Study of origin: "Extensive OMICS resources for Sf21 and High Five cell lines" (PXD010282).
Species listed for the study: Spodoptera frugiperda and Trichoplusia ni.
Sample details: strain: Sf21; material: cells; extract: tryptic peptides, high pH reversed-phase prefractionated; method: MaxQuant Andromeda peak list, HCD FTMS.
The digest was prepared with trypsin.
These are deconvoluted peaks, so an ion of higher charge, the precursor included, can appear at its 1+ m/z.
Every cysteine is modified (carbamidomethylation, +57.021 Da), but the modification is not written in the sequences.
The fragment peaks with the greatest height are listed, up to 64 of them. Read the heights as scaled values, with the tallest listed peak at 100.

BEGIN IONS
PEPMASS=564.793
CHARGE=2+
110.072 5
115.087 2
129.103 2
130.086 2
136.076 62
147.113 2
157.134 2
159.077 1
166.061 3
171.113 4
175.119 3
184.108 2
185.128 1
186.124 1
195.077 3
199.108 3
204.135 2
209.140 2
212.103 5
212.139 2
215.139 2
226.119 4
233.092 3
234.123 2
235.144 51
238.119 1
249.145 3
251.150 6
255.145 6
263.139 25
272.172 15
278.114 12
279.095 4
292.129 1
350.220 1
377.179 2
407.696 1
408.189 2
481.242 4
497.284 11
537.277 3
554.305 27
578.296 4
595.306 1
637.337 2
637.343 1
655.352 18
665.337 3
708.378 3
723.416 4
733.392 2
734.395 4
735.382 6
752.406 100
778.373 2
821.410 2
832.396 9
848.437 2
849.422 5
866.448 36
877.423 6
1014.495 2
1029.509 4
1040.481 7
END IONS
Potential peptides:
1. VYNPTGPQPR (confidence 0.99)
Mods: none; Molecular formula: C50H77N15O15; Monoisotopic mass: 1127.5724 Da; Matched intensity: 81%; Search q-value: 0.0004; Measured neutral mass: 1127.571 Da; Order taken from the database: P7-Q8
Peaks accounted for:
* 752.406 = y7
* 136.076 = immonium Y
* 235.144 = a2
* 866.448 = y8
* 554.305 = y5
* 263.139 = b2
* 655.352 = y6
* 272.172 = y2
* 278.114 = int YN
* 497.284 = y4
* 255.145 = y2-NH3
* 735.382 = y7-NH3
* 212.103 = int NP
* 849.422 = y8-NH3
* 578.296 = int PTGPQP
* 1029.509 = y9
* 226.119 = int PQ
* 481.242 = int PTGPQ
* 734.395 = y7-H2O
* 171.113 = int PT-CO
* 199.108 = int PT
* 175.119 = y1
* 537.277 = y5-NH3
* 377.179 = b3
* 184.108 = int NP-CO
* 848.437 = y8-H2O
* 159.077 = int TG
* 637.343 = y6-H2O